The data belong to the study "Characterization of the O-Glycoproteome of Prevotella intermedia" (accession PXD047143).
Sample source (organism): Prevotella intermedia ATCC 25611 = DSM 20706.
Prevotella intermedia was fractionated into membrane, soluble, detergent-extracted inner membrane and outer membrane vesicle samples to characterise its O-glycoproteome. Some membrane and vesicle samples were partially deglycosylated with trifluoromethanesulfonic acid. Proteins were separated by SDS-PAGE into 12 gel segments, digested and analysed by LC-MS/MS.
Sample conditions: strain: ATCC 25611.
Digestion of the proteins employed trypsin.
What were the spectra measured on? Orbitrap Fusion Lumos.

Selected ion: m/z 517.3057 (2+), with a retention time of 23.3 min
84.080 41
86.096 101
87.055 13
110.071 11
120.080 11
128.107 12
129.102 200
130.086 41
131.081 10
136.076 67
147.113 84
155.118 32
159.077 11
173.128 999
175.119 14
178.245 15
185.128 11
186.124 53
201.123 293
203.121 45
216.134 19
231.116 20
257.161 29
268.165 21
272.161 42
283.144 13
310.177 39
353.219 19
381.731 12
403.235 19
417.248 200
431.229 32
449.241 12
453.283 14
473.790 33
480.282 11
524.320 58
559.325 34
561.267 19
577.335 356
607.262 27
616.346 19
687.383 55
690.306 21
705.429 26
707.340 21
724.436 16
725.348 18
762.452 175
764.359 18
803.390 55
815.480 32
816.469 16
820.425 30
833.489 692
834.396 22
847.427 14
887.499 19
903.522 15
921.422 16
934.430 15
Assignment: SIAGKPGLYK
Confidence: confident, 99%
PTMs: none
Molecular formula: C48H80N12O13
Precursor error: +0.1 ppm
Share of listed intensity explained: 83%
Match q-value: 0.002
Neutral mass: 1032.597 Da
Specificity: one end was not made by the enzyme
Residues the ladder does not order: G7-L8
Assignments: a2 (173.128), y8 (833.489), y5 (577.335), b2 (201.123), y8++ (417.248), y1-H2O (129.102), y7 (762.452), imm. L/I (86.096), y1 (147.113), imm. Y (136.076), GK internal (186.124), b3 (272.161), imm. K-NH3 (84.080), y1-NH3 (130.086), y2 (310.177), y9++ (473.790), PGLY internal (431.229), AGK internal (257.161), y6 (705.429), PGL internal (268.165), y6++ (353.219), b9 (887.499), b8 (724.436), y8-NH3 (816.469), y7++ (381.731), y4 (480.282), IA internal (185.128)